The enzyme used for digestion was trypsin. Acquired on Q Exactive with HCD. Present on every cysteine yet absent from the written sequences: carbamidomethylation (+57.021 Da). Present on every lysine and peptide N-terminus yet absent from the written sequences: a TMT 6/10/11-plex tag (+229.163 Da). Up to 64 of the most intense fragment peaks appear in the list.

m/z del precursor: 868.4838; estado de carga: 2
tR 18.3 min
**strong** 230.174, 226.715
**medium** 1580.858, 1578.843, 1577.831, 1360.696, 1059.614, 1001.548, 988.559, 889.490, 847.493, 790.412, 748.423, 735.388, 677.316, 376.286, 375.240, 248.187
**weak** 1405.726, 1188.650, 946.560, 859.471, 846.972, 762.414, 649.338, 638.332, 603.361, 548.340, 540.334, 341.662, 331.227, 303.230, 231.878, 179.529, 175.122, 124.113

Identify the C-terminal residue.
That is lysine (K).

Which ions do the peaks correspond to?
376.286 y1+ +K | 548.340 y3+ +GD | 748.423 y5+ +AE | 847.493 y6+ +V | 946.560 y7+ +V | 1405.726 y11+ | 331.227 b1+ +T | 677.316 b4+ +GCE | 790.412 b5+ +I | 889.490 b6+ +V | 988.559 b7+ +V | 1059.614 b8+ +A | 1188.650 b9+ +E | 1360.696 b11+ +GD | 303.230 a1+ | 649.338 a4+ | 762.414 a5+ | 859.471 precursor-H2O++ | 230.174 cleaved tag

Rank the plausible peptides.
TGCEIVVAEGDK, probability 0.99

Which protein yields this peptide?
Cell division protein FtsY homolog, chloroplastic (CPFTSY, O80842), residues 218 to 229 (other genes whose proteins hold it: 1).

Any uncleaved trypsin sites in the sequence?
No missed cleavages.

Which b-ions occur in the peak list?
b1, b4, b5, b6, b7, b8, b9 and b11.